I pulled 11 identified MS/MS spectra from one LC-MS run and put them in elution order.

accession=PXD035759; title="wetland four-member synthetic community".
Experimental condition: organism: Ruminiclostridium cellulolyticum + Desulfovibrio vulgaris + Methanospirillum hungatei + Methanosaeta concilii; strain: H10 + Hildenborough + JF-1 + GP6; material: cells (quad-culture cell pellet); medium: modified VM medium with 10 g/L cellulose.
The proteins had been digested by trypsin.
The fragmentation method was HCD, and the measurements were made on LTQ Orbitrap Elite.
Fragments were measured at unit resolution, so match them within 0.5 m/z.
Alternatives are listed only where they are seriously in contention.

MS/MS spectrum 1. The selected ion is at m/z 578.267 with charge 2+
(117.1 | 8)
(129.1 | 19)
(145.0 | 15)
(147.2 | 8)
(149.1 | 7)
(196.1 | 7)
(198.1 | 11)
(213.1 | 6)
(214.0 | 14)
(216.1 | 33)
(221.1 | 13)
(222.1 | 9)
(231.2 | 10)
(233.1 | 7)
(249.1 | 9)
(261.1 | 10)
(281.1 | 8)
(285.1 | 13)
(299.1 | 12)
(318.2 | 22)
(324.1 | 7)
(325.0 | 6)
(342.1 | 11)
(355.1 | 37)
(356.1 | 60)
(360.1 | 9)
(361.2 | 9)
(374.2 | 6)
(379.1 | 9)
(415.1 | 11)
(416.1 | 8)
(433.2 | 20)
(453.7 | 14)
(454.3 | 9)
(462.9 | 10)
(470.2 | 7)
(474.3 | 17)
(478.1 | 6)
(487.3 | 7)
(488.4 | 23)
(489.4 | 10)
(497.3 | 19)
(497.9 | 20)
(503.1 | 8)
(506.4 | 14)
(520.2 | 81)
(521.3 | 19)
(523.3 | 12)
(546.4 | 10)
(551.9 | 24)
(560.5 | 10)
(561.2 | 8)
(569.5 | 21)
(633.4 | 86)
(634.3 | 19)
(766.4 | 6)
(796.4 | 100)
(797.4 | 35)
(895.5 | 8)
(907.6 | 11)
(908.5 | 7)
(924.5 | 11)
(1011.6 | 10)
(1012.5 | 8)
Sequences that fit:
* GSSQYISDGNK: very strong
Modified residues: none
Intensity explained: 53%
Assigned peaks: 117.1 a2 | 129.1 y1-18 | 145.0 b2 | 147.2 y1 | 214.0 b3-18 | 261.1 y2 | 318.2 y3 | 342.1 b4-18 | 360.1 b4 | 433.2 y4 | 462.9 y8^2 | 506.4 y9^2 | 520.2 y5 | 521.3 y5+i | 523.3 b5 | 569.5 precursor-18^2 | 633.4 y6 | 634.3 y6+i | 796.4 y7 | 797.4 y7+i | 895.5 b9 | 924.5 y8 | 1011.6 y9 | 1012.5 y9+i

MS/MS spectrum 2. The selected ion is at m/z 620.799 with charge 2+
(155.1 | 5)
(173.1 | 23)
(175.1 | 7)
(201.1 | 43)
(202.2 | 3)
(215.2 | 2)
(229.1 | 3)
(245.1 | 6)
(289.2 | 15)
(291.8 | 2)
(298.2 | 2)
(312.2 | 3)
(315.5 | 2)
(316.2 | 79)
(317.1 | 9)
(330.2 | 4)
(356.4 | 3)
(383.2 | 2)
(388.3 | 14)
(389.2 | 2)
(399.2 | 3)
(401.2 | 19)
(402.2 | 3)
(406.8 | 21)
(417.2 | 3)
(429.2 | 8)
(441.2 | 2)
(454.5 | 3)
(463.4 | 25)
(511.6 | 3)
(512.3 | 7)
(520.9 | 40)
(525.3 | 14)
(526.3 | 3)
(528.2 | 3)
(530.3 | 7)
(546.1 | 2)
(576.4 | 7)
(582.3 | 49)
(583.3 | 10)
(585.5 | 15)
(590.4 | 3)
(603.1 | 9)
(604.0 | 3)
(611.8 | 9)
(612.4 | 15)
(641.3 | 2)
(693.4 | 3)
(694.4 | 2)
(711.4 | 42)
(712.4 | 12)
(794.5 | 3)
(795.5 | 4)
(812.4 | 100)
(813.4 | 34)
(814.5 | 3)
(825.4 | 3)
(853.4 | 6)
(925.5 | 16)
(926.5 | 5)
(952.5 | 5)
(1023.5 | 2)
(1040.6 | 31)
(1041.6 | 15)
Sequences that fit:
* AEDITEGHVNR: very strong
Modified residues: none
Intensity explained: 87%
Assigned peaks: 173.1 a2 | 175.1 y1 | 201.1 b2 | 289.2 y2 | 291.8 y5^2 | 298.2 b3-18 | 316.2 b3 | 356.4 y6^2 | 388.3 y3 | 389.2 y3+i | 401.2 a4 | 406.8 y7^2 | 429.2 b4 | 463.4 y8^2 | 512.3 b5-18 | 520.9 y9^2 | 525.3 y4 | 526.3 y4+i | 530.3 b5 | 582.3 y5 | 583.3 y5+i | 585.5 y10^2 | 611.8 precursor-18^2 | 641.3 b6-18 | 693.4 y6-18 | 711.4 y6 | 712.4 y6+i | 794.5 y7-18 | 795.5 y7-17 | 812.4 y7 | 813.4 y7+i | 825.4 a8 | 853.4 b8 | 925.5 y8 | 926.5 y8+i | 952.5 b9 | 1023.5 y9-17 | 1040.6 y9 | 1041.6 y9+i

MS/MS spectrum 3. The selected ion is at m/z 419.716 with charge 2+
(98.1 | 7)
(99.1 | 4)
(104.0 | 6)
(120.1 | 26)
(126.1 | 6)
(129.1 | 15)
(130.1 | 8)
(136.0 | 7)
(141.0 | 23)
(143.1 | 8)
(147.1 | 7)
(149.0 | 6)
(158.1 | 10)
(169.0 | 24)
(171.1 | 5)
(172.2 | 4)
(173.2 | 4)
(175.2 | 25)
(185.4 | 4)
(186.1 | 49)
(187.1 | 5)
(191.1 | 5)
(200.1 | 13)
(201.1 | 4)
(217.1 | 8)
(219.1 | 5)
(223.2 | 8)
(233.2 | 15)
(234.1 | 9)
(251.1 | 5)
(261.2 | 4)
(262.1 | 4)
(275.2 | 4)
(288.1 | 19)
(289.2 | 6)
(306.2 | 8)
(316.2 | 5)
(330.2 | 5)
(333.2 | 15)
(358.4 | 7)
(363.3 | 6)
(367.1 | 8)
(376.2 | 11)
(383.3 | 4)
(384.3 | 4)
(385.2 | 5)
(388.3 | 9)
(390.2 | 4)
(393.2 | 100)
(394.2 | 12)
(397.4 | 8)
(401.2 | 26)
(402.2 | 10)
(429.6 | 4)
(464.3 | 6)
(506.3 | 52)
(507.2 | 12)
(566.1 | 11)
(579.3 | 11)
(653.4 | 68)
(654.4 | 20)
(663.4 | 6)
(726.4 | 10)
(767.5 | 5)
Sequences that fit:
* ANFISMR: very strong
Modified residues: none
Intensity explained: 57%
Assigned peaks: 104.0 imm M | 120.1 imm F | 158.1 a2 or y1-17 | 169.0 b2-17 | 175.2 y1 | 186.1 b2 | 288.1 y2-18 | 306.2 y2 | 316.2 b3-17 | 333.2 b3 | 376.2 y3-17 | 393.2 y3 | 394.2 y3+i | 506.3 y4 | 507.2 y4+i | 653.4 y5 | 654.4 y5+i | 767.5 y6

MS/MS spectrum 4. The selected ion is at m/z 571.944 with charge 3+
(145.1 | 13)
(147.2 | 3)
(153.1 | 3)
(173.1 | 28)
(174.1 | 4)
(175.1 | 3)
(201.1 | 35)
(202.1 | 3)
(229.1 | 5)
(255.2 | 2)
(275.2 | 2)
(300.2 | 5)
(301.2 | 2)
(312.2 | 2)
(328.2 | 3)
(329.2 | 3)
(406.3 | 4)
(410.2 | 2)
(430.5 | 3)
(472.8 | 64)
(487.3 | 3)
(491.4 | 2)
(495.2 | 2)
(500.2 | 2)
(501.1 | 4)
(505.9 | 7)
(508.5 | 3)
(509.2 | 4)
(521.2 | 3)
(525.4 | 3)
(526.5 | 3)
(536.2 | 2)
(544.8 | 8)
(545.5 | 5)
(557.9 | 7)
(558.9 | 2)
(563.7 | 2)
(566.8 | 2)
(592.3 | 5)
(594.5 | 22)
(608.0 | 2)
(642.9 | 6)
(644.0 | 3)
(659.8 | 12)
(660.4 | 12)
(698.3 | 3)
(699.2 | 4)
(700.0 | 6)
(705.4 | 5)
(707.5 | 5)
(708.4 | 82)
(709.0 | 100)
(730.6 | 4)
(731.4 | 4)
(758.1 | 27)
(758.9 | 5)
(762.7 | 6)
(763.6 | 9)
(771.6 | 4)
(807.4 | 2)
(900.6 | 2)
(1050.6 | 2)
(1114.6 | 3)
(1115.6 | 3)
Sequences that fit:
* TAQEAVDFM(ox)IADMKK: strong
Modified residues: oxidation on M9
Intensity explained: 17%
Assigned peaks: 145.1 a2 | 147.2 y1 | 173.1 b2 | 275.2 y2 | 406.3 y3 | 500.2 y8^2 | 501.1 b5 | 521.2 y4 | 557.9 y9^2 | 592.3 y5 | 642.9 y11^2 | 705.4 y6 | 707.5 y12^2 | 771.6 y13^2 | 1114.6 y9 | 1115.6 y9+i

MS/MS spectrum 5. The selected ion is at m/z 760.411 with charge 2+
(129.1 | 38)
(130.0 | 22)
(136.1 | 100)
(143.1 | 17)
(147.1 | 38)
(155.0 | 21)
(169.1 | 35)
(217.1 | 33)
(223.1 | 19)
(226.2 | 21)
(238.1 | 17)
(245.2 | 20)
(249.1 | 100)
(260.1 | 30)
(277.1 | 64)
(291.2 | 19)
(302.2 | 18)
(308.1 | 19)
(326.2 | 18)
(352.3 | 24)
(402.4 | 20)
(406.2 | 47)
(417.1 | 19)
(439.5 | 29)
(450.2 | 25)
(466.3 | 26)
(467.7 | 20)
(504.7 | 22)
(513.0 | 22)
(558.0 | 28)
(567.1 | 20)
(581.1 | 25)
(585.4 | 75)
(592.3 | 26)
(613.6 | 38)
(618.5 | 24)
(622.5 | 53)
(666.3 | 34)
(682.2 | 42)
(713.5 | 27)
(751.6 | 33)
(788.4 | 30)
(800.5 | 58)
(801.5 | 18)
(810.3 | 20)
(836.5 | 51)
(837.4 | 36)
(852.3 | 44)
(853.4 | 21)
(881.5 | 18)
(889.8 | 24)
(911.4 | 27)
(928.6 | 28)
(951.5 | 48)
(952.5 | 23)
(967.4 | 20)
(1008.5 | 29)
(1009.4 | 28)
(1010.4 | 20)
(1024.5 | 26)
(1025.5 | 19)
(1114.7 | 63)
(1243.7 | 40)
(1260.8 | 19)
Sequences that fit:
* YLEWQSKPEVIK: very strong
Modified residues: none
Intensity explained: 39%
Assigned peaks: 129.1 y1-18 | 147.1 y1 | 249.1 a2 | 260.1 y2 | 277.1 b2 | 406.2 b3 | 558.0 y9^2 | 585.4 y5 | 592.3 b4 | 622.5 y10^2 | 713.5 y6 | 751.6 precursor-18^2 | 800.5 y7 | 801.5 y7+i | 928.6 y8 | 1114.7 y9 | 1243.7 y10 | 1260.8 b10

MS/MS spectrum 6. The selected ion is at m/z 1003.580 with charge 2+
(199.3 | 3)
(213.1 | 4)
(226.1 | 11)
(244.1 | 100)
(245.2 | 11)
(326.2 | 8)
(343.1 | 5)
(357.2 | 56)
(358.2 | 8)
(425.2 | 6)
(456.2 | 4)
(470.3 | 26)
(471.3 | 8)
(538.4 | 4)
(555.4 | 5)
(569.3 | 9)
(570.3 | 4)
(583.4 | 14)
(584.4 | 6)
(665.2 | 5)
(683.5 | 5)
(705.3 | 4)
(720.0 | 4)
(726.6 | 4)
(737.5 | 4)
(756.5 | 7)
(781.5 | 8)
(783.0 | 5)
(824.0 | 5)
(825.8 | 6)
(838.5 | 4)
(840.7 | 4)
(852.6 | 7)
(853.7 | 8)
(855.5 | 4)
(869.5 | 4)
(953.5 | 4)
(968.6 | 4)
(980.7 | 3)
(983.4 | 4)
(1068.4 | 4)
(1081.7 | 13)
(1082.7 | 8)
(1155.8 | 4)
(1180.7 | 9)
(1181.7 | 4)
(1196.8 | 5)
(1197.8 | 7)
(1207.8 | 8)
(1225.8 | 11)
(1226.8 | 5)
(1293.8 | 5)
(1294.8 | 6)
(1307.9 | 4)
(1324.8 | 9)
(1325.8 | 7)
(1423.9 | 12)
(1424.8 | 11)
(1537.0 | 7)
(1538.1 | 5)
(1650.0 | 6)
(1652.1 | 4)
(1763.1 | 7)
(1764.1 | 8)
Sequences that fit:
* DQIIIVQDTKAPDLVIPK: strong
Modified residues: none
Intensity explained: 65%
Assigned peaks: 226.1 b2-18 or y2-18 | 244.1 b2 or y2 | 357.2 b3 | 358.2 b3+i | 456.2 y4 | 470.3 b4 | 471.3 b4+i | 555.4 a5 | 583.4 b5 | 584.4 b5+i | 781.5 y7 | 852.6 y8 | 980.7 y9 | 1081.7 y10 | 1082.7 y10+i | 1196.8 y11 | 1197.8 a11 | 1225.8 b11 | 1226.8 b11+i | 1294.8 a12 | 1324.8 y12 | 1325.8 y12+i | 1423.9 y13 | 1424.8 y13+i | 1537.0 y14 | 1538.1 y14+i

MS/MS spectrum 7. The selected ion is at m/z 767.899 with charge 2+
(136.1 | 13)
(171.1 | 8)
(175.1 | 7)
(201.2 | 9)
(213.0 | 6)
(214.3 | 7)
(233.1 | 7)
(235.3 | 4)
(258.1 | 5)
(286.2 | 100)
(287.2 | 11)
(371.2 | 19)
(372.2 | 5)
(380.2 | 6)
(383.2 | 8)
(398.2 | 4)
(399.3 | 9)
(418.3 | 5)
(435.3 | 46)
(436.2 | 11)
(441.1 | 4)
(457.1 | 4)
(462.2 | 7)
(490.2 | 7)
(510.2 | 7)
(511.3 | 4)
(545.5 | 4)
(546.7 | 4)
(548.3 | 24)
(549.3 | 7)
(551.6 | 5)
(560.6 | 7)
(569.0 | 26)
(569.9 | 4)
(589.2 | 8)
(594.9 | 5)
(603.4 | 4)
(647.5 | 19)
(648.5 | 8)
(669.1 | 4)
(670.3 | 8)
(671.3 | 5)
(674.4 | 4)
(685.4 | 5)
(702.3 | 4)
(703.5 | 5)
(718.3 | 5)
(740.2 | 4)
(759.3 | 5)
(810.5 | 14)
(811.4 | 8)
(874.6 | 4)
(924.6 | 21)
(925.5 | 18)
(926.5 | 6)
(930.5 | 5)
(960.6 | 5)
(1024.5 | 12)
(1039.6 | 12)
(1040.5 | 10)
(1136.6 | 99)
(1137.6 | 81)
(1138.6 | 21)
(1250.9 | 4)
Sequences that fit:
* LGDLPDNYVLPYR: very strong
Modified residues: none
Intensity explained: 67%
Assigned peaks: 136.1 imm Y | 171.1 b2 | 175.1 y1 | 258.1 a3 | 286.2 b3 | 371.2 a4 | 399.3 b4 | 418.3 y3-17 | 435.3 y3 | 436.2 y3+i | 548.3 y4 | 549.3 y4+i | 569.0 y9^2 | 647.5 y5 | 648.5 y5+i | 810.5 y6 | 811.4 y6+i | 924.6 y7 | 1039.6 y8 | 1040.5 y8+i | 1136.6 y9 | 1137.6 y9+i

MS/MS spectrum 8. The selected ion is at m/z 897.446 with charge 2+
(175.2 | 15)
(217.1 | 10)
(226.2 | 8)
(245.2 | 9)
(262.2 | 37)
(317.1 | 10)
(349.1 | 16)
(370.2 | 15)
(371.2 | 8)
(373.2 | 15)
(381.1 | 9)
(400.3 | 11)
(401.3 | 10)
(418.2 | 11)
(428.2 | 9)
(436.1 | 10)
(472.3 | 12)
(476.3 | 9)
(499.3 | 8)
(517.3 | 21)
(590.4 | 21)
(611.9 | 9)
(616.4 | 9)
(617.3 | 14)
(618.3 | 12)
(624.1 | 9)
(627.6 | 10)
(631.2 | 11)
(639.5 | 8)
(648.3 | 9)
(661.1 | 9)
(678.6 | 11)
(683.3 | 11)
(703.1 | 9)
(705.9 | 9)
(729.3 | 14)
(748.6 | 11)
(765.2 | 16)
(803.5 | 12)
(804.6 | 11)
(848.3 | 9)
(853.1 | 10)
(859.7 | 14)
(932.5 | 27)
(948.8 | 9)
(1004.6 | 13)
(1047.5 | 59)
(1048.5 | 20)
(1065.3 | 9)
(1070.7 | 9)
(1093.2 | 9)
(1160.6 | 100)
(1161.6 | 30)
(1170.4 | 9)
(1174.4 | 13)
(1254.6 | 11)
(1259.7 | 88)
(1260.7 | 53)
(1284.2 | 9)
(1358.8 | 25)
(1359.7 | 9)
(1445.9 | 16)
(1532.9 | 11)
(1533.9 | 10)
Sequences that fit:
* FNSSVVIDENVMNAVR: very strong
Modified residues: none
Intensity explained: 59%
Assigned peaks: 175.2 y1 | 245.2 b2-17 | 262.2 b2 | 349.1 b3 | 418.2 b4-18 | 436.1 b4 | 517.3 b5-18 | 590.4 y5 | 616.4 b6-18 | 617.3 b6-17 | 803.5 y7 | 932.5 y8 | 1047.5 y9 | 1048.5 y9+i | 1160.6 y10 | 1161.6 y10+i | 1259.7 y11 | 1260.7 y11+i | 1358.8 y12 | 1359.7 y12+i | 1445.9 y13 | 1532.9 y14 | 1533.9 y14+i

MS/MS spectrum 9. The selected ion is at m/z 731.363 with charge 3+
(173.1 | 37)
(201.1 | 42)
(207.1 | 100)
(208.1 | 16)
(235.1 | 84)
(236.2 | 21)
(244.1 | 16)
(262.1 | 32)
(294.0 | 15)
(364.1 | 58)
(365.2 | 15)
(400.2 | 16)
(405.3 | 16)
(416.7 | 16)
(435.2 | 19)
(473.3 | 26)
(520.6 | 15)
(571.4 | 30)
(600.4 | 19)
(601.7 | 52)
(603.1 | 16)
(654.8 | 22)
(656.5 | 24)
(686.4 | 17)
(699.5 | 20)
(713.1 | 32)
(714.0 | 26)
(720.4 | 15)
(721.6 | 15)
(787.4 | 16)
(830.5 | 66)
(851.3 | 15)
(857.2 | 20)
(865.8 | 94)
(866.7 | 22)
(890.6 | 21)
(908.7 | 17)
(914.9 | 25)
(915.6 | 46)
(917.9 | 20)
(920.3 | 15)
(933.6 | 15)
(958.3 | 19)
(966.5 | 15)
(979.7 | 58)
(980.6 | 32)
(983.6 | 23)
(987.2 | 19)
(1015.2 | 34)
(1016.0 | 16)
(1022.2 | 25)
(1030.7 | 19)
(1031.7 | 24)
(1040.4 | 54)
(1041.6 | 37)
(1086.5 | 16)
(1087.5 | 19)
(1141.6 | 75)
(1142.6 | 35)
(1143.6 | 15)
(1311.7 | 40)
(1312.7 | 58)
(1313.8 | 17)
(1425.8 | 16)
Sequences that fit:
* YAEVASFIGITGSTDEEKFK: very strong
Modified residues: none
Intensity explained: 46%
Assigned peaks: 207.1 a2 | 235.1 b2 | 364.1 b3 | 365.2 b3+i | 405.3 y3-17 | 571.4 y10^2 | 656.5 y12^2 | 699.5 b14^2 | 713.1 y13^2 | 865.8 y16^2 | 914.9 y17^2 | 966.5 y8-17 | 979.7 y18^2 | 983.6 y8 | 1015.2 y19^2 | 1040.4 y9 | 1041.6 y9+i | 1141.6 y10 | 1142.6 y10+i | 1311.7 y12

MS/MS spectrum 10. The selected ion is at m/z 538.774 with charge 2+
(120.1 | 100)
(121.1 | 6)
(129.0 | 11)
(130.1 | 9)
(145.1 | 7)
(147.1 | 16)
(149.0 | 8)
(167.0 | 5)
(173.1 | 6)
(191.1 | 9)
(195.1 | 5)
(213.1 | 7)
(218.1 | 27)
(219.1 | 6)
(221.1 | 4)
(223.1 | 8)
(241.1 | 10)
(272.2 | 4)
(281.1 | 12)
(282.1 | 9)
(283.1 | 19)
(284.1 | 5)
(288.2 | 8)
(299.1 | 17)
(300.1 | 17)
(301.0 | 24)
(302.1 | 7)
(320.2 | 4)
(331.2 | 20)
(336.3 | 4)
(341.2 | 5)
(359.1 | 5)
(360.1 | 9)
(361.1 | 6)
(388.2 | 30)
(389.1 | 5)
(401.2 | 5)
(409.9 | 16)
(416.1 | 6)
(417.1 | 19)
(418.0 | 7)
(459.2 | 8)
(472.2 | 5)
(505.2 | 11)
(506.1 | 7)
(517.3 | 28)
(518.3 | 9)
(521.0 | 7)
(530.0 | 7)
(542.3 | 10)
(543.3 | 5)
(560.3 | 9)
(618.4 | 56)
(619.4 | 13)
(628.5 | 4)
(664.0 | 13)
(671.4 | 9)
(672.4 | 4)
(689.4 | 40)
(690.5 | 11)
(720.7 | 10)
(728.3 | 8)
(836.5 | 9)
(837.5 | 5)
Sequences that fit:
* (pyro)-QEFATWIAK: very strong
Modified residues: cyclisation to pyroglutamate on the N-terminus
Intensity explained: 57%
Assigned peaks: 120.1 imm F | 147.1 y1 | 213.1 a2 | 218.1 y2 | 223.1 b2-18 | 241.1 b2 | 331.2 y3 | 360.1 a3 | 388.2 b3 | 389.1 b3+i | 459.2 b4 | 517.3 y4 | 518.3 y4+i | 530.0 precursor-18^2 | 542.3 b5-18 | 560.3 b5 | 618.4 y5 | 619.4 y5+i | 671.4 y6-18 | 689.4 y6 | 690.5 y6+i | 728.3 b6-18 | 836.5 y7 | 837.5 y7+i

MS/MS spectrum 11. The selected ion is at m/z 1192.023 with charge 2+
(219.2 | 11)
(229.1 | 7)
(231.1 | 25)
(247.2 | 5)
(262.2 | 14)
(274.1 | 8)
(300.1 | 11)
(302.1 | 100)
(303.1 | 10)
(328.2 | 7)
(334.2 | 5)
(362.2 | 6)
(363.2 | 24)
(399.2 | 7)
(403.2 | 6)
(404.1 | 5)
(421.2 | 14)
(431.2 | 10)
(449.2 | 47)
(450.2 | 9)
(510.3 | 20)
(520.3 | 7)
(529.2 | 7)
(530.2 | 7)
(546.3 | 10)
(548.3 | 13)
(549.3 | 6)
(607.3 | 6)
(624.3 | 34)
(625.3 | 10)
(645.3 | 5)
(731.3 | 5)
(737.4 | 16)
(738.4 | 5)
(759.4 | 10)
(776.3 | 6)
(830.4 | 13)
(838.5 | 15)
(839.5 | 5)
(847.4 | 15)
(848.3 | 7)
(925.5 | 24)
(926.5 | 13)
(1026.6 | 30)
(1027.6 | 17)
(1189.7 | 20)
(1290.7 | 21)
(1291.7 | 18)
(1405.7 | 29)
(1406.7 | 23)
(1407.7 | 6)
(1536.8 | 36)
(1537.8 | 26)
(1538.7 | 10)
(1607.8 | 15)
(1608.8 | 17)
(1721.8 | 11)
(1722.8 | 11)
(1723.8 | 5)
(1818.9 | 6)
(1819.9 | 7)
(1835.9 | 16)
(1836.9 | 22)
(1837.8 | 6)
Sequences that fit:
* DDAFVNNAMDTYTSTLNFTDK: very strong
Modified residues: none
Intensity explained: 83%
Assigned peaks: 231.1 b2 | 262.2 y2 | 274.1 a3 | 302.1 b3 | 363.2 y3 | 421.2 a4 | 431.2 b4-18 | 449.2 b4 | 450.2 b4+i | 510.3 y4 | 520.3 a5 | 548.3 b5 | 549.3 b5+i | 607.3 y5-17 | 624.3 y5 | 625.3 y5+i | 645.3 b6-17 | 737.4 y6 | 738.4 y6+i | 759.4 b7-17 | 776.3 b7 | 830.4 b8-17 | 838.5 y7 | 839.5 y7+i | 847.4 b8 | 848.3 b8+i | 925.5 y8 | 926.5 y8+i | 1026.6 y9 | 1027.6 y9+i | 1189.7 y10 | 1290.7 y11 | 1291.7 y11+i | 1405.7 y12 | 1406.7 y12+i | 1536.8 y13 | 1537.8 y13+i | 1607.8 y14 | 1608.8 y14+i | 1721.8 y15 | 1722.8 y15+i | 1818.9 y16-17 | 1819.9 y16-17+i | 1835.9 y16